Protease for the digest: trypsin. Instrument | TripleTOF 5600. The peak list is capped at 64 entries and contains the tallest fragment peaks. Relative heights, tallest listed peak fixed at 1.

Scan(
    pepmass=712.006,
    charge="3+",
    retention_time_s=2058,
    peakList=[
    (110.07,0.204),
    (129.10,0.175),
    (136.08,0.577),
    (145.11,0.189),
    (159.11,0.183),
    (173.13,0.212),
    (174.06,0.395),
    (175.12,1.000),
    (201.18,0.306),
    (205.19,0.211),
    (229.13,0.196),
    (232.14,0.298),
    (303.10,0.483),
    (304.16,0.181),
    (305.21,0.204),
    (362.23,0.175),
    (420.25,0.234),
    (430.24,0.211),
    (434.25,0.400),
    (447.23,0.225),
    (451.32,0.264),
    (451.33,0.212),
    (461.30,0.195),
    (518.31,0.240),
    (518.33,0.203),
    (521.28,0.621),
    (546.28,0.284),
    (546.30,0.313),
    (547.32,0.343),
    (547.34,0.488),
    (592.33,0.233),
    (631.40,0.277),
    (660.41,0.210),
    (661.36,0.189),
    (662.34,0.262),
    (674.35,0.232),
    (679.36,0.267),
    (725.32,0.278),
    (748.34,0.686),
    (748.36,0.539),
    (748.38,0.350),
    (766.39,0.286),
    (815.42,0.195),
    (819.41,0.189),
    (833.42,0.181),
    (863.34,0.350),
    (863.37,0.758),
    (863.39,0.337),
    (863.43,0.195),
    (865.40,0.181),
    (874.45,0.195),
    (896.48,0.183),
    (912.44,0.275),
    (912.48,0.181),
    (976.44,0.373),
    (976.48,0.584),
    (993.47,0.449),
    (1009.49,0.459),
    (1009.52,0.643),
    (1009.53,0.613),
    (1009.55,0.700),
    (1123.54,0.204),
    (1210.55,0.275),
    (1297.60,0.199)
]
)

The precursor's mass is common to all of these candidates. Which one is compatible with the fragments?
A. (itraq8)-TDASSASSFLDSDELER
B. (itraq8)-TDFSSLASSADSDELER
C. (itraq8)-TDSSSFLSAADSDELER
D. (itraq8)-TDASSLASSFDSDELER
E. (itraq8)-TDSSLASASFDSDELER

Candidate A: (itraq8)-TDASSASSFLDSDELER. How many b and y ions does each candidate match? 13 for A, 6 for B, 6 for C, 9 for D and 6 for E.

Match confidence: very strong, 99%
Interpreted peaks:
175.12  y1
304.16  y2
521.28  b2
546.30  y4
592.33  b3
661.36  b4-H2O
679.36  b4
748.34  y6
748.38  b5-H2O
766.39  b5
819.41  b6-H2O
863.37  y7
976.44  y8
993.47  b8-H2O
1123.54  y9
1210.55  y10
1297.60  y11